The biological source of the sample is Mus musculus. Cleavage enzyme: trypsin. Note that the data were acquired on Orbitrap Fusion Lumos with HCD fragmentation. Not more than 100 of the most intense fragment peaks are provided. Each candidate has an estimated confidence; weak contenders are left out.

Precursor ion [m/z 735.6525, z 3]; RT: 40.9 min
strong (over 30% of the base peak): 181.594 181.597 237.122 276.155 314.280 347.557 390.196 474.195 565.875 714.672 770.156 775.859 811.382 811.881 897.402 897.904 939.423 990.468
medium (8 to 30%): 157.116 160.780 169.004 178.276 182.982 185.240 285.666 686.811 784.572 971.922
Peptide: YTM[Oxidation]GDAPDFDRSQW[Oxidation]LNEK, very low, 30%; else YTM[Oxidation]GDAP[Oxidation]DFDRSQWLNEK, very low, 5%
Too few site-determining ions to place the modification firmly.
Matched peaks under the best match:
m/z 276.155: y2
m/z 390.196: y3
m/z 775.859: y12²⁺
m/z 811.382: y13²⁺
m/z 897.402: y15²⁺
m/z 237.122: a2
m/z 811.881: y13²⁺+i
m/z 897.904: y15²⁺+i